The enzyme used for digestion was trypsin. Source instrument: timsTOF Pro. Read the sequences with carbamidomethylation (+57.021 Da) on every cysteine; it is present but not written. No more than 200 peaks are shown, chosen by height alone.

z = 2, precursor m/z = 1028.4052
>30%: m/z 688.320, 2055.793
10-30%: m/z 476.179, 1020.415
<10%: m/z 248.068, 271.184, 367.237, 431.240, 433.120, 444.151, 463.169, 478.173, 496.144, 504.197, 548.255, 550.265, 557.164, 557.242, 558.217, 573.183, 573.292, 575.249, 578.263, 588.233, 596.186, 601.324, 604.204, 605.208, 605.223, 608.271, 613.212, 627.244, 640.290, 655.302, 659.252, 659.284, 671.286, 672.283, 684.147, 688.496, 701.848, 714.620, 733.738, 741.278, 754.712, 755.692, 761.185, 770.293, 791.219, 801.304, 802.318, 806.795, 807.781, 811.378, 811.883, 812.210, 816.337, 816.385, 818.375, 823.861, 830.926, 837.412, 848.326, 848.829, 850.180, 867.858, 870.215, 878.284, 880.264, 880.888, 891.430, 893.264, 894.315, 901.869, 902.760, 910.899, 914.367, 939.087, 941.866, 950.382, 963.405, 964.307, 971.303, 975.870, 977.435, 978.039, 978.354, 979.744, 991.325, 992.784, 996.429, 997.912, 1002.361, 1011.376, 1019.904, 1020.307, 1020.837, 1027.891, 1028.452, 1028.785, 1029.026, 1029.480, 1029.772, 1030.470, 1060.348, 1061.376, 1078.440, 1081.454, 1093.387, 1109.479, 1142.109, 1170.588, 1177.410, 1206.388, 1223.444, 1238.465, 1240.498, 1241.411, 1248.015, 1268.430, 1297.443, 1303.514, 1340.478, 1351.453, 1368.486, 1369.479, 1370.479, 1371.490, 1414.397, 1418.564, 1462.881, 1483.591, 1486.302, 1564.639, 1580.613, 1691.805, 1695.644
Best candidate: SCIDVNECDM(ox)GAPCQQR 0.99
Molecular formula: C77H126N26O32S4; Monoisotopic mass: 2054.7914 Da; Precursor error: +2.1 ppm; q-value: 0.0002; Order taken from the database: S1-C2, N6-E7, P13-C14, Q15-R17
Matched peaks: 248.068 b2, 431.240 y3, 476.179 b4, 557.242 b5-H2O, 575.249 b5, 671.286 b6-H2O, 688.320 y5, 741.278 y12++, 801.304 b7-NH3, 816.385 y7, 848.326 y14++, 848.829 y14++ 13C, 963.405 y8, 975.870 y16-H2O++, 978.354 b8, 1019.904 parent-NH3++, 1078.440 y9, 1093.387 b9, 1238.465 y10, 1297.443 b11, 1303.514 y11-CH4SO, 1340.478 a12, 1351.453 b12-NH3, 1368.486 b12, 1369.479 b12 13C, 1580.613 y13, 1695.644 y14, 2055.793 parent